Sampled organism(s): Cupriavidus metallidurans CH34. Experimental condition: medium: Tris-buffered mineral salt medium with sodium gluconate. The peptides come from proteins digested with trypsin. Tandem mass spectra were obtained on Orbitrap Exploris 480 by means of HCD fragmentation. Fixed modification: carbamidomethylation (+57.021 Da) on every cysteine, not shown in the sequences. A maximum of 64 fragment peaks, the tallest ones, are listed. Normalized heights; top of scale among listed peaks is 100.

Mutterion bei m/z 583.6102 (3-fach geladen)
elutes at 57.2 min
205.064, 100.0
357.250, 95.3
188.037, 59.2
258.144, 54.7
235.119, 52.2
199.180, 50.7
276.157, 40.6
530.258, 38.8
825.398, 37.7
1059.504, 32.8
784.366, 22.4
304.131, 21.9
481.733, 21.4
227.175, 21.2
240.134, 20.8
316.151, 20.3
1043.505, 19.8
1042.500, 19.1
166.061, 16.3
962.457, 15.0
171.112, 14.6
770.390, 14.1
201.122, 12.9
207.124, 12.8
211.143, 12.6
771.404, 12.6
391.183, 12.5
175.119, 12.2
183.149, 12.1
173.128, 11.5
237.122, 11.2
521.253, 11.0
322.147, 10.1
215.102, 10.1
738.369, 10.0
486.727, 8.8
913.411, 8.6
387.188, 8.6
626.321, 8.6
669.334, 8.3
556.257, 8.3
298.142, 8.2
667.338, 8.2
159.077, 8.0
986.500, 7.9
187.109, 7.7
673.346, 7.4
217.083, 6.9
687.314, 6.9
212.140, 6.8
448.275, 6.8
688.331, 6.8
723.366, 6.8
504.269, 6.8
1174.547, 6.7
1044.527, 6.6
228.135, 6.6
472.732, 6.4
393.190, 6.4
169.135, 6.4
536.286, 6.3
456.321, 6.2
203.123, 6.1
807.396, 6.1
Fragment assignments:
- y2+, 276.157
- y3+, 391.183
- y4+, 504.269
- y5+, 667.338
- y6+, 738.369
- y7+, 825.398
- y8+, 962.457
- y8++, 481.733
- y9+, 1059.504
- y9++, 530.258
- y10+, 1174.547
- b2+, 205.064
- b3+, 304.131
- y2-H2O+, 258.144
- y7-H2O+, 807.396
- y8-H2O++, 472.732
- y9-NH3+, 1042.500
- y9-H2O++, 521.253
- b3-CH4SO+, 240.134
- b8-CH4SO+, 723.366
- int SLD-H2O, 298.142
- int SLD, 316.151
- int ASLD, 387.188
- int PHSA, 393.190
- int PHSAYL, 669.334
- y9-NH3+ iso1, 1043.505
Possible identities:
* GM[+15.9949]VASLDPHSAYLDEK	0.99
Modified residues: oxidation on M2; Elemental formula: C75H117N19O27S; Theoretical neutral mass: 1747.8087 Da; Mass error: +0.0 ppm; Explained intensity: 48%; Protein: C-terminal processing peptidase (ctpA, Q1LRU0); Location: 71-86; Neutral mass: 1747.809 Da; Order taken from the database: G1-M2, A4-L6, E15-K16